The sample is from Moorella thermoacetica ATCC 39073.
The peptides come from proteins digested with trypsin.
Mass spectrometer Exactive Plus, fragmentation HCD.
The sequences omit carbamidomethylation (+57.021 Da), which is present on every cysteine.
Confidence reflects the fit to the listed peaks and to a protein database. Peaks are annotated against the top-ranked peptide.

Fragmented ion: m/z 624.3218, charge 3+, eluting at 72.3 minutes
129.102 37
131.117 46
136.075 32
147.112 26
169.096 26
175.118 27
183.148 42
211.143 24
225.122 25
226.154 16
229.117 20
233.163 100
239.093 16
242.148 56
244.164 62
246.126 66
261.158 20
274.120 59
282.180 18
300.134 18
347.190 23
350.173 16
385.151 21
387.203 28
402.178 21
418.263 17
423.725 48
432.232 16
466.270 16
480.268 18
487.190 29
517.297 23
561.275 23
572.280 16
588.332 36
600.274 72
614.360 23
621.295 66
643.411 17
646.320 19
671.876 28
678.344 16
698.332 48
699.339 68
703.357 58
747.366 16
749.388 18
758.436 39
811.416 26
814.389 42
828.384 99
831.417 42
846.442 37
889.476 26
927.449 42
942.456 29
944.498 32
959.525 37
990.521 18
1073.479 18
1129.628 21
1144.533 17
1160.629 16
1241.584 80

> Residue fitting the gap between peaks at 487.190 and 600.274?
The difference is 113.084, which corresponds to leucine or isoleucine (L/I), residue mass 113.084.

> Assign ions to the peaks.
b7 828.384; b5 600.274; b6 699.339; y7 703.357; int AGL 242.148; y8-NH3 814.389; y8 831.417; b8 927.449; y1-H2O 129.102; y6 588.332; y9 944.498; Imm-Y 136.075; b4 487.190; y1 147.112; y5 517.297; y3 347.190; b6++ 350.173; a5 572.280

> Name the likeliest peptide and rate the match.
HYDAIVEVLQDAGLAEK (almost certain)

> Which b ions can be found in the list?
b4, b5, b6, b7 and b8.

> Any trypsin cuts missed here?
No.

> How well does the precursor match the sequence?
Theory gives m/z 624.3230; the error is then -2.0 ppm.